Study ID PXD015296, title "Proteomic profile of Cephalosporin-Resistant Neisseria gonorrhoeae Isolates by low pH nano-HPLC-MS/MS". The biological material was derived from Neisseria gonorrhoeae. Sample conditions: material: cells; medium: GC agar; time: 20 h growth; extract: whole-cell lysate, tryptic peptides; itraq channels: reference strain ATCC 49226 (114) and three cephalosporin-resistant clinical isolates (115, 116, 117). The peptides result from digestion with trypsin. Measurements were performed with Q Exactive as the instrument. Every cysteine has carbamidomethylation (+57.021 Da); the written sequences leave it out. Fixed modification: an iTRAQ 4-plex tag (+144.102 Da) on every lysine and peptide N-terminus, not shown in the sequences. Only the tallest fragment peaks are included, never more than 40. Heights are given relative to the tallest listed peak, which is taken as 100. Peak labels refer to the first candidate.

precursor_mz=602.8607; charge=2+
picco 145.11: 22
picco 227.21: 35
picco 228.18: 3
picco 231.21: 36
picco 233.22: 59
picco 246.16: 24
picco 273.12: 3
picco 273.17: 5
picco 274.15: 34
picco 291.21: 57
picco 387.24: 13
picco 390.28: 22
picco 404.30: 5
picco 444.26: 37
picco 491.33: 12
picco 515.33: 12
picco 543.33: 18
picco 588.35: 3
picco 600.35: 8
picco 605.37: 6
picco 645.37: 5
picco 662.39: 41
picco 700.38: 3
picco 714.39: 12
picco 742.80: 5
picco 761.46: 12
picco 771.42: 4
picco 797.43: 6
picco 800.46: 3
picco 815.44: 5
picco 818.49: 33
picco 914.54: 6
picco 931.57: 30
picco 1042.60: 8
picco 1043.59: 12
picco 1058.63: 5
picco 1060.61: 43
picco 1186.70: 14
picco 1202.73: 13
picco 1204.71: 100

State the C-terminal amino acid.
Lysine, written K.

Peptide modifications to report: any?
None to report.

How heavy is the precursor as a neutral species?
1203.707 Da. Working: subtract the proton mass 1.00728 from the m/z, then multiply by 2.

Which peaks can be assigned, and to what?
291.21  y1 +K
390.28  y2 +V
491.33  y3 +T
605.37  y4 +N
662.39  y5 +G
761.46  y6 +V
818.49  y7 +G
931.57  y8 +L
274.15  b1 +E
387.24  b2 +L
444.26  b3 +G
543.33  b4 +V
600.35  b5 +G
714.39  b6 +N
815.44  b7 +T
588.35  y4-NH3
645.37  y5-NH3
914.54  y8-NH3
797.43  b7-H2O
246.16  a1
515.33  a4
1204.71  parent
273.12  GNT internal
145.11  tag ion

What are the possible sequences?
ELGVGNTVK - 99%

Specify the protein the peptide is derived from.
Universal stress protein (E8M63_07840, A0A1D3I843), residues 78 to 86; number of other genes with the same peptide: 1.

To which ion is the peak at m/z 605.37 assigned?
The signal at m/z 605.37 corresponds to y4, namely the last 4 residues (NTVK), charge 1+.